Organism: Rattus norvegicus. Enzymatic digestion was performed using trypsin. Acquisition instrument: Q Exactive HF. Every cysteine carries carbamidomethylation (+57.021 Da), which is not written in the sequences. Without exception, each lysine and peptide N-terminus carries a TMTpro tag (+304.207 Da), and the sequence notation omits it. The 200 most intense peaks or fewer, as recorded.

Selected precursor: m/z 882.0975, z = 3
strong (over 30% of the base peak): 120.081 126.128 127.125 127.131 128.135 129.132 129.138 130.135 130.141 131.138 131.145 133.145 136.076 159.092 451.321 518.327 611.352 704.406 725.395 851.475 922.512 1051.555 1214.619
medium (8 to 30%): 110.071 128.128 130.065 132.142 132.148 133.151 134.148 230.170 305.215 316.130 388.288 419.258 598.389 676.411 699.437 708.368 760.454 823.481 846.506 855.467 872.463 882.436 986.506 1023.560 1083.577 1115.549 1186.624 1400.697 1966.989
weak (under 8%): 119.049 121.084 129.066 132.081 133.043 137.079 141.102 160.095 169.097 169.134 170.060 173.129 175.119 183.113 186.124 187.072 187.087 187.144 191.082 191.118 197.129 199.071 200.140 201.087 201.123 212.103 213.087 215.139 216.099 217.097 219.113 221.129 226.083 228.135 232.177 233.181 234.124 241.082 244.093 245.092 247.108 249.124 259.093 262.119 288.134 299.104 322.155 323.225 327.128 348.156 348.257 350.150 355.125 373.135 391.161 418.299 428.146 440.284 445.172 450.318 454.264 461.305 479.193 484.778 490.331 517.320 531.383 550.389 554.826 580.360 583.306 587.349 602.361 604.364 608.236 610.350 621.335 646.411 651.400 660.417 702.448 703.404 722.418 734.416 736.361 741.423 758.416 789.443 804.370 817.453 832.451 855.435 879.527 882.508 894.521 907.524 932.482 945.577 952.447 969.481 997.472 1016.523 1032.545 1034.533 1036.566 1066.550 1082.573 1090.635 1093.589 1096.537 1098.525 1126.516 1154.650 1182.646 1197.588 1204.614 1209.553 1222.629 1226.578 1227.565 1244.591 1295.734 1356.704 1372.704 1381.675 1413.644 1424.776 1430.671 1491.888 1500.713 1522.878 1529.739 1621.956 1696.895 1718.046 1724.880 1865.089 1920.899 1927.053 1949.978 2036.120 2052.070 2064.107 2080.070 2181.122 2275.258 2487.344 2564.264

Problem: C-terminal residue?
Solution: It is lysine (K).

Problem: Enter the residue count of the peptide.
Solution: 15 amino acid residues.

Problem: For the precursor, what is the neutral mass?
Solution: The calculation (m/z − 1.00728) × 3 returns 2643.271 Da.

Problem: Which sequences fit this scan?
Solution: NVWFAEYWEENFNCK
Chance of being right: 99%

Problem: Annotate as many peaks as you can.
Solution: 120.081 (imm(F)), 121.084 (imm(F) iso1), 126.128 (reporter), 127.125 (reporter), 127.131 (reporter), 128.128 (reporter), 128.135 (reporter), 129.132 (reporter), 129.138 (reporter), 130.135 (reporter), 130.141 (reporter), 131.138 (reporter), 131.145 (reporter), 132.142 (reporter), 132.148 (reporter), 133.043 (imm(C(cam))), 133.145 (reporter), 133.151 (reporter), 134.148 (reporter), 136.076 (imm(Y)), 137.079 (imm(Y) iso1), 159.092 (imm(W)), 160.095 (imm(W) iso1), 191.118 (int(FA-CO)), 201.087 (int(AE)), 216.099 (int(EN-CO)), 219.113 (int(FA)), 226.083 (int(EN-H2O)), 234.124 (int(NF-CO)), 241.082 (int(EE-H2O)), 244.093 (int(EN)), 259.093 (int(EE)), 262.119 (int(NF)), 288.134 (int(WE-CO)), 305.215 (tag ion), 316.130 (int(WE)), 322.155 (int(YW-CO)), 348.156 (int(FAE)), 350.150 (int(YW)), 355.125 (int(EEN-H2O)), 373.135 (int(EEN)), 391.161 (int(ENF)), 419.258 (b1), 445.172 (int(WEE)), 451.321 (y1), 479.193 (int(EYW)), 490.331 (a2), 518.327 (b2), 608.236 (int(EYWE)), 611.352 (y2), 676.411 (a3), 704.406 (b3), 708.368 (y3-NH3), 725.395 (y3), 823.481 (a4), 851.475 (b4), 855.435 (y4-NH3), 872.463 (y4), 894.521 (a5), 922.512 (b5), 969.481 (y5-NH3), 986.506 (y5), 1023.560 (a6), 1034.533 (b6-NH3), 1051.555 (b6), 1098.525 (y6-NH3), 1115.549 (y6), 1186.624 (a7), 1197.588 (b7-NH3), 1214.619 (b7), 1226.578 (y7-H2O), 1227.565 (y7-NH3), 1244.591 (y7), 1372.704 (a8), 1400.697 (b8), 1413.644 (y8-NH3), 1430.671 (y8), 1529.739 (b9)

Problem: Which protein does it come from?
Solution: Metabotropic glutamate receptor 7 (Grm7, P35400), residues 361 to 375; the same sequence is also encoded elsewhere (other genes: 1).

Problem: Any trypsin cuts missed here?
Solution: It has none.